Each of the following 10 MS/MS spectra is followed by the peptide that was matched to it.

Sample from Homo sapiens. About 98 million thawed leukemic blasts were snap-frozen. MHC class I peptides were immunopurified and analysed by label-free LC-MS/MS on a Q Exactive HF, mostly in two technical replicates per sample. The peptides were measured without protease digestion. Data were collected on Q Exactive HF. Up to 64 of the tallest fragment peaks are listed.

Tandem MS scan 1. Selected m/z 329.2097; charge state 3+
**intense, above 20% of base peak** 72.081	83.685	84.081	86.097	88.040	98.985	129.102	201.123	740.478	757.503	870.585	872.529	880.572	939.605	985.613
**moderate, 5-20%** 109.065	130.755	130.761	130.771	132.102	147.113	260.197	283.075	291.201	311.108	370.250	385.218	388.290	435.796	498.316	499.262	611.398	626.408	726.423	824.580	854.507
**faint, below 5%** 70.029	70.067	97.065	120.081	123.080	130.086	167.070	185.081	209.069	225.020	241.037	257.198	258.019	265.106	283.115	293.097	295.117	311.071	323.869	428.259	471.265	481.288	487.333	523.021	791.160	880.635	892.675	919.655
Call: DLRNVKKL (99%)
Assignments: 132.102 = y1 +L; 260.197 = y2 +K; 388.290 = y3 +K; 757.503 = y6 +RNV; 870.585 = y7 +L; 435.796 = y7 2+; 385.218 = b3 +DLR; 499.262 = b4 +N; 726.423 = b6 +VK; 740.478 = y6-NH3; 88.040 = a1; 201.123 = a2; 471.265 = a4; 985.613 = prec; 257.198 = internal KK; 498.316 = internal RNVK; 72.081 = immonium V; 84.081 = immonium K-NH3; 86.097 = immonium L/I

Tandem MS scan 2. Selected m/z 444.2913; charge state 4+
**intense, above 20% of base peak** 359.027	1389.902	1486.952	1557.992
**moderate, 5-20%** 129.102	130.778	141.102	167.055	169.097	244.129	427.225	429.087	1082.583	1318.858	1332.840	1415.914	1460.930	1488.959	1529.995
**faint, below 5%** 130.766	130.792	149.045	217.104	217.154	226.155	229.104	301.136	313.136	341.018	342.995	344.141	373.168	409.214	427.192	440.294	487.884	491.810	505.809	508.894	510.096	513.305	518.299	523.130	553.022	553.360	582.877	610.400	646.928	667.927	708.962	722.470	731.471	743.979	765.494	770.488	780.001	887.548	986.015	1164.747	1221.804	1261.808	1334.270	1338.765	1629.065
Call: PKGKKAKGKKVAPAPAVV (90%)
Assignments: 217.154 = y2 +VV; 1164.747 = y12; 582.877 = y12 2+; 226.155 = b2 +PK; 610.400 = b6; 1221.804 = b12; 1318.858 = b13 +P; 440.294 = b13 3+; 1389.902 = b14 +A; 1486.952 = b15 +P; 743.979 = b15 2+; 1557.992 = b16 +A; 553.022 = b17 3+ +V; 770.488 = b16-H2O 2+; 1529.995 = a16; 141.102 = internal AP-CO; 169.097 = internal AP

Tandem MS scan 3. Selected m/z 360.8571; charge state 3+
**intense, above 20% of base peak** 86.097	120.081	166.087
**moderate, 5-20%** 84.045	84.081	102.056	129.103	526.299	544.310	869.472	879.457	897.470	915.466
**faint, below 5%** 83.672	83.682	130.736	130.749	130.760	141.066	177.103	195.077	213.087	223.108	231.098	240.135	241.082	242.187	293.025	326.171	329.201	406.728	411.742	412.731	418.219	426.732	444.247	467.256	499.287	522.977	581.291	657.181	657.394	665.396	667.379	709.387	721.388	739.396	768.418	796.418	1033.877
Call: EEIKKETGF (99%)
Assignments: 166.087 = y1 +F; 223.108 = y2 +G; 581.291 = y5 +KET; 709.387 = y6 +K; 411.742 = y7 2+ +I; 915.466 = b8; 467.256 = y8-H2O 2+; 241.082 = b2-H2O; 739.396 = b6-H2O; 897.470 = b8-H2O; 102.056 = a1; 231.098 = a2; 242.187 = internal IK; 84.045 = immonium E-H2O; 84.081 = immonium K-NH3; 86.097 = immonium L/I; 120.081 = immonium F

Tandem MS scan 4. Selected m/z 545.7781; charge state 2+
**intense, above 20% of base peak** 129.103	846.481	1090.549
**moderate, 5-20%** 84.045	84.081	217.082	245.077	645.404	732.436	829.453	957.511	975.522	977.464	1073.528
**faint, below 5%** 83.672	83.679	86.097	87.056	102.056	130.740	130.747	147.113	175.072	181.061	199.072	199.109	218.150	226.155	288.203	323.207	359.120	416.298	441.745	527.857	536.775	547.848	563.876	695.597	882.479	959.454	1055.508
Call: DENSTQKRL (99%)
Assignments: 288.203 = y2 +RL; 416.298 = y3 +K; 645.404 = y5 +TQ; 323.207 = y5 2+; 732.436 = y6 +S; 846.481 = y7 +N; 975.522 = y8 +E; 245.077 = b2 +DE; 359.120 = b3 +N; 959.454 = b8; 829.453 = y7-NH3; 957.511 = y8-H2O; 217.082 = a2; 536.775 = prec-H2O 2+; 1090.549 = prec; 84.045 = immonium E-H2O; 84.081 = immonium K-NH3; 86.097 = immonium L/I; 87.056 = immonium N; 102.056 = immonium E

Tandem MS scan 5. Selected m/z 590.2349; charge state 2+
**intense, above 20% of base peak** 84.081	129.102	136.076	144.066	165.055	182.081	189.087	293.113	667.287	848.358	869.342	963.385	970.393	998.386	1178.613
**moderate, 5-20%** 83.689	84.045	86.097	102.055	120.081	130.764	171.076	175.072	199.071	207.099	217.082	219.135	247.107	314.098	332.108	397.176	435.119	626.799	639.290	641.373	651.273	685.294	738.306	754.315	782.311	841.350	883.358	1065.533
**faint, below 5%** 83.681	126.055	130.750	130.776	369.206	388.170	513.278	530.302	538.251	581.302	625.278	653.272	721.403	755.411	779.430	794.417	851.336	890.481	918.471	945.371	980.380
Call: DTDYRSMEY (99%)
Assignments: 182.081 = y1 +Y; 685.294 = y5; 848.358 = y6 +Y; 963.385 = y7 +D; 217.082 = b2 +DT; 332.108 = b3 +D; 651.273 = b5 +YR; 738.306 = b6 +S; 869.342 = b7 +M; 998.386 = b8 +E; 293.113 = y2-H2O; 667.287 = y5-H2O; 945.371 = y7-H2O; 199.071 = b2-H2O; 314.098 = b3-H2O; 851.336 = b7-H2O; 980.380 = b8-H2O; 189.087 = a2; 841.350 = a7; 970.393 = a8; 84.045 = immonium E-H2O; 102.055 = immonium E; 136.076 = immonium Y

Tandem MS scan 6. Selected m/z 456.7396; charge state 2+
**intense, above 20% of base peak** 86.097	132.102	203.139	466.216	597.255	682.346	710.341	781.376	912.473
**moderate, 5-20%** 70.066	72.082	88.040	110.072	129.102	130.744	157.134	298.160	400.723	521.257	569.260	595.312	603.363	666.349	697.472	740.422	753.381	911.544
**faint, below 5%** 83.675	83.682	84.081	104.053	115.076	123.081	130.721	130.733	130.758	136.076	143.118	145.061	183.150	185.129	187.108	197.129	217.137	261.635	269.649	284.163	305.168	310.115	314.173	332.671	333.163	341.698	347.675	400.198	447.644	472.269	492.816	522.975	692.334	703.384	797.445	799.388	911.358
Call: DGHRMLAI (99%)
Assignments: 132.102 = y1 +I; 203.139 = y2 +A; 603.363 = y5 +RML; 740.422 = y6 +H; 797.445 = y7 +G; 310.115 = b3 +DGH; 466.216 = b4 +R; 597.255 = b5 +M; 710.341 = b6 +L; 781.376 = b7 +A; 185.129 = y2-H2O; 692.334 = b6-H2O; 88.040 = a1; 145.061 = a2; 569.260 = a5; 682.346 = a6; 753.381 = a7; 912.473 = prec; 472.269 = internal RMLA; 86.097 = immonium L/I; 104.053 = immonium M; 110.072 = immonium H

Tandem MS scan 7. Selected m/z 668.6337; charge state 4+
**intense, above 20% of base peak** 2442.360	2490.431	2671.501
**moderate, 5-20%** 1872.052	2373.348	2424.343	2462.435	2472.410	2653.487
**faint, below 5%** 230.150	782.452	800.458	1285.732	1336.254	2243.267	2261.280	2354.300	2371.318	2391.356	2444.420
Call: TKAQKKDGKKRKRSRKESYSVY (90%)
Assignments: 1872.052 = y15; 2243.267 = y18 +KKD; 2371.318 = y19 +Q; 2442.360 = y20 +A; 1285.732 = y21 2+ +K; 230.150 = b2 +TK; 800.458 = b7; 2391.356 = b20; 2490.431 = b21 +V; 2354.300 = y19-NH3; 2424.343 = y20-H2O; 782.452 = b7-H2O; 2373.348 = b20-H2O; 2472.410 = b21-H2O; 2462.435 = a21; 1336.254 = prec 2+; 2671.501 = prec

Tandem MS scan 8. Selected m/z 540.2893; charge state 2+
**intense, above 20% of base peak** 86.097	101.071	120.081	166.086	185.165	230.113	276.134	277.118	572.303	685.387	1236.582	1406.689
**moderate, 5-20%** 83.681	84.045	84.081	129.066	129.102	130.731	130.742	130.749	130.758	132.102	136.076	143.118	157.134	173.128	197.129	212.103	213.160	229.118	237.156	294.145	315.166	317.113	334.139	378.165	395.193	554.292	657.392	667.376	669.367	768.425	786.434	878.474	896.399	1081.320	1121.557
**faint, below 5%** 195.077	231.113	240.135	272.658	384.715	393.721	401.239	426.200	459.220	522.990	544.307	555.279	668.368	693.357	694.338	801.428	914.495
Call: KENSLITQF (99%)
Assignments: 166.086 = y1 +F; 294.145 = y2 +Q; 395.193 = y3 +T; 459.220 = b4; 230.113 = b4 2+; 572.303 = b5 +L; 685.387 = b6 +I; 786.434 = b7 +T; 393.721 = b7 2+; 914.495 = b8 +Q; 276.134 = y2-H2O; 277.118 = y2-NH3; 378.165 = y3-NH3; 240.135 = b2-H2O; 554.292 = b5-H2O; 555.279 = b5-NH3; 667.376 = b6-H2O; 768.425 = b7-H2O; 384.715 = b7-H2O 2+; 544.307 = a5; 657.392 = a6; 315.166 = internal NSL; 84.045 = immonium E-H2O; 84.081 = immonium K-NH3; 86.097 = immonium L/I; 101.071 = immonium Q; 120.081 = immonium F

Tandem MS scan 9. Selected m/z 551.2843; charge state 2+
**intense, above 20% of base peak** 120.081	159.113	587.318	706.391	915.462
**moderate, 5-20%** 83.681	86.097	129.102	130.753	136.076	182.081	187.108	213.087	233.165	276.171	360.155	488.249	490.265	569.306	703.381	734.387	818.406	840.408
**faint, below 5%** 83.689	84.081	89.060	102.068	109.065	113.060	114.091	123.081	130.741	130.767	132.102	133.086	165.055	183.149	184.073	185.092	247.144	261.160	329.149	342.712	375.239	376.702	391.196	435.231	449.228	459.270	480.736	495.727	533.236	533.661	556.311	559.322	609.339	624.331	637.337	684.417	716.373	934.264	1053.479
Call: SVPDFKVFY (99%)
Assignments: 182.081 = y1 +Y; 329.149 = y2 +F; 556.311 = y4 +KV; 703.381 = y5 +F; 818.406 = y6 +D; 915.462 = y7 +P; 187.108 = b2 +SV; 449.228 = y7-H2O 2+; 159.113 = a2; 185.092 = internal PD-CO; 213.087 = internal PD; 247.144 = internal VF; 276.171 = internal FK; 360.155 = internal PDF; 375.239 = internal FKV; 391.196 = internal DFK; 488.249 = internal PDFK; 490.265 = internal DFKV; 587.318 = internal PDFKV; 734.387 = internal PDFKVF; 84.081 = immonium K-NH3; 120.081 = immonium F; 136.076 = immonium Y

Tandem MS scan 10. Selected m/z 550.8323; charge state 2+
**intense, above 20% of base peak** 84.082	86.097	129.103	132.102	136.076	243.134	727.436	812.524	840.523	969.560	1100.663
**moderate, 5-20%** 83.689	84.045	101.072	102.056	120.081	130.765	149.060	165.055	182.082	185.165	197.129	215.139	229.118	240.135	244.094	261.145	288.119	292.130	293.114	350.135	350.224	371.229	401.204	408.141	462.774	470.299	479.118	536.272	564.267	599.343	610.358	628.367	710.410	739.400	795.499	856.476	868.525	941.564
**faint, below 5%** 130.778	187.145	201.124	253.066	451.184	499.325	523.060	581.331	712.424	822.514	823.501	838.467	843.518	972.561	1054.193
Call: KEIKEVIEL (99%)
Assignments: 132.102 = y1 +L; 261.145 = y2 +E; 843.518 = y7; 972.561 = y8 +E; 371.229 = b3 +KEI; 499.325 = b4 +K; 628.367 = b5 +E; 727.436 = b6 +V; 840.523 = b7 +I; 969.560 = b8 +E; 243.134 = y2-H2O; 712.424 = y6-H2O; 240.135 = b2-H2O; 610.358 = b5-H2O; 710.410 = b6-NH3; 822.514 = b7-H2O; 823.501 = b7-NH3; 812.524 = a7; 941.564 = a8; 1100.663 = prec; 201.124 = internal EV-CO; 229.118 = internal EV; 470.299 = internal IKEV; 84.045 = immonium E-H2O; 84.082 = immonium K-NH3; 86.097 = immonium L/I; 102.056 = immonium E